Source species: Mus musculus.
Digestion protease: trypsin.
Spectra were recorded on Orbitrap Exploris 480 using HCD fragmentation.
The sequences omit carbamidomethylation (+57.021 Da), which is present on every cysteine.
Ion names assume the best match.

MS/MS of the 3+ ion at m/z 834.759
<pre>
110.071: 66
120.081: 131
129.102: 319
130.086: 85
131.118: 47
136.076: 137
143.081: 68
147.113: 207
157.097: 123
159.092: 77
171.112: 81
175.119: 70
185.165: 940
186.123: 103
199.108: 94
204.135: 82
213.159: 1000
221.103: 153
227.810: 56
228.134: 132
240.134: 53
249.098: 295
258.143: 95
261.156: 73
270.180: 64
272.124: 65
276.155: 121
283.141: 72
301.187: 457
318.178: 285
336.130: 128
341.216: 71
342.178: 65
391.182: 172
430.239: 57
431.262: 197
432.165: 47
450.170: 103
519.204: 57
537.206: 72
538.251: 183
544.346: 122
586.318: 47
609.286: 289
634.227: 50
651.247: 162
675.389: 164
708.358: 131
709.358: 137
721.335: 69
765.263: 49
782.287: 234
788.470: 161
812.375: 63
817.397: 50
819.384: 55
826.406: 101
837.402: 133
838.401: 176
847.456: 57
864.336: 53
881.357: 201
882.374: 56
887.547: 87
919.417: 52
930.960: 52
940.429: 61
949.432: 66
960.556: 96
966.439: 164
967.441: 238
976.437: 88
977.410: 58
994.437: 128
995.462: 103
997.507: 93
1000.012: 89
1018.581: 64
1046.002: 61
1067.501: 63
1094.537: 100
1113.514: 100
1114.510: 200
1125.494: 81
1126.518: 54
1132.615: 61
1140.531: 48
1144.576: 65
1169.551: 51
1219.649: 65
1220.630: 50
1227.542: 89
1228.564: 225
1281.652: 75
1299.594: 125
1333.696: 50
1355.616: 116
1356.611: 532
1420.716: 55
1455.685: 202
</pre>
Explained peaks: 175.119 y(1), 812.375 y(6), 940.429 y(7), 1169.551 y(10), 847.456 b(8), 960.556 b(9), 1333.696 b(12), 609.286 y(4)-NH3, 819.384 y(14)-H2O++, 110.071 imm(H), 159.092 imm(W)
Call: IPLDHGTLLIMEGATQADWQHR
Assignment confidence: 90%
Runners-up: nothing close
Mods: none
Chemical formula: C110H172N32O33S
Matched intensity: 7%
Backbone bonds with an ion: 6 of 21
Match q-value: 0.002
Protein match: Alpha-ketoglutarate-dependent dioxygenase alkB homolog 3 (Alkbh3, Q8K1E6)
Location: 237-258
Organism: Mus musculus
Measured neutral mass: 2501.255 Da
Likely interfering peptide: VLVGANFEEVAFDEK/2 at m/z 833.92, with 147.113 y(1), 213.159 b(2), 276.155 y(2), 391.182 y(3), 538.251 y(4), 966.439 y(8), 1227.542 y(10)